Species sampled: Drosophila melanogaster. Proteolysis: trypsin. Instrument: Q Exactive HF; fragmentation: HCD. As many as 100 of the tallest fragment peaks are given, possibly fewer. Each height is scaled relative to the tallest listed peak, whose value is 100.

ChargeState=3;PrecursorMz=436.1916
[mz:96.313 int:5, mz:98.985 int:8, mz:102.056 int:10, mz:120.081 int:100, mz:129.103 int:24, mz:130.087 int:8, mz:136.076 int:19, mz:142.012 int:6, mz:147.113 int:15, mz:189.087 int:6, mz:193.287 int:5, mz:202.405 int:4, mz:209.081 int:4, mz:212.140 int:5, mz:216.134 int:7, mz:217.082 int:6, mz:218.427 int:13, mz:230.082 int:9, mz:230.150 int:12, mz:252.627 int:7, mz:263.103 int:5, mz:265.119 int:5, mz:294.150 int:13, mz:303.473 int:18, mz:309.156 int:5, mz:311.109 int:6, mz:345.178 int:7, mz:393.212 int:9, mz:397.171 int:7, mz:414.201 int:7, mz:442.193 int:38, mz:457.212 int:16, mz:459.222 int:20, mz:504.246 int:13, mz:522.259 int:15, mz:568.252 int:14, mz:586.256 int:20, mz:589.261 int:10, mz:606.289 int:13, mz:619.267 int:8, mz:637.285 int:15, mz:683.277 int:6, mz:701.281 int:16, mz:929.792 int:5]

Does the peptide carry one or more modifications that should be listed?
Affirmative: oxidation on M9.

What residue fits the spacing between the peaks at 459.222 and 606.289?
They sit 147.067 apart, and that matches phenylalanine (F) (residue mass 147.068).

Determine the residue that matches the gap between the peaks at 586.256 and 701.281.
It works out to 115.025, which fits aspartate (D) (residue mass 115.027).

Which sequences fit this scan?
* KSENFDEYM(ox)K	0.99

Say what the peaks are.
102.06 (imm(E)); 120.08 (imm(F)); 129.10 (y1-H2O); 130.09 (y1-NH3); 136.08 (imm(Y)); 147.11 (y1); 189.09 (internal SE-CO); 216.13 (b2); 217.08 (internal SE); 230.15 (y2-CH4SO); 263.10 (internal FD); 294.15 (y2); 311.11 (internal YM(ox)); 345.18 (b3); 393.21 (y3-CH4SO); 442.19 (b4-NH3); 457.21 (y3); 459.22 (b4); 522.26 (y4-CH4SO); 586.26 (y4); 589.26 (b5-NH3); 606.29 (b5); 637.29 (y5-CH4SO); 683.28 (y5-H2O); 701.28 (y5)

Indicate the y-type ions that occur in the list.
y1, y2, y3, y4 and y5.

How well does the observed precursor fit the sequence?
Calc. m/z 436.1922, error -1.3 ppm.

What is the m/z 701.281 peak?
That's y5 at m/z 701.281, in other words the last 5 residues (DEYMK), charge 1+.

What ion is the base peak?
At m/z 120.081: imm(F), corresponding to the immonium ion of phenylalanine.